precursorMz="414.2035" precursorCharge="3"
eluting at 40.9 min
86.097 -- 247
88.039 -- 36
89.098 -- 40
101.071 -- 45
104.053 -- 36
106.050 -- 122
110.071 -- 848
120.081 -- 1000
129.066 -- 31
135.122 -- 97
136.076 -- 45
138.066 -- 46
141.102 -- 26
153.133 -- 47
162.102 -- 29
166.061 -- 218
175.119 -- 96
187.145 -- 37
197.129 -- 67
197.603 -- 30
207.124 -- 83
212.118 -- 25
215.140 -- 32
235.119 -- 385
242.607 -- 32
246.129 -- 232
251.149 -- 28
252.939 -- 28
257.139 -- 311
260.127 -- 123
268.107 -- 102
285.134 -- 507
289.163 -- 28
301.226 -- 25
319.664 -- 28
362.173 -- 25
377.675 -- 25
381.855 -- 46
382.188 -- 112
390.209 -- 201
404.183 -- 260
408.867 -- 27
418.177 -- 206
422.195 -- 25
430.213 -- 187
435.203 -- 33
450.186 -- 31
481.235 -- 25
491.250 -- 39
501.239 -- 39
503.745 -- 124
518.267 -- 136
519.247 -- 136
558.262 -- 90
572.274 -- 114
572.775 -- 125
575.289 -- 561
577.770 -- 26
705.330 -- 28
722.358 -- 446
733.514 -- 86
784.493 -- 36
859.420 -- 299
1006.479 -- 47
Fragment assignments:
ion	m/z
y1 +R	175.119
y2 +N	289.163
y3 +T	390.209
y4 +Q	518.267
y5 +G	575.289
y6 +F	722.358
y7 +H	859.420
y7²⁺	430.213
y8 +F	1006.479
y8²⁺	503.745
y9²⁺ +H	572.274
y9³⁺	381.855
b2 +PH	235.119
b3 +F	382.188
b4 +H	519.247
b4²⁺	260.127
b6²⁺ +FG	362.173
y5-NH3	558.262
b4-H2O	501.239
b6-H2O	705.330
a2	207.124
a4	491.250
internal HF-CO	257.139
internal HF	285.134
internal HFH	422.195
Q immonium	101.071
H immonium	110.071
F immonium	120.081
y9²⁺ isotope	572.775
Assignment: PHFHFGQTNR (99%)
Cleavages seen: 9 of 9
From protein: Elongation factor 1-gamma (EEF1G, P26641)
Species: Homo sapiens
Observed mass: 1239.589 Da
Residues whose order the peaks leave open: none

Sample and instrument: Taxonomy: Homo sapiens. Experimental condition: strain: HCA2-hTert; material: primary fibroblasts; genotype: ATG7 knockout; treatment: heavy SILAC labeling (13C6 Arg, 13C6 Lys); time: 6 days of labeling; medium: SILAC MEM with 15% dialyzed FBS; setting: confluent quiescent culture. MS2 fragmentation method: HCD.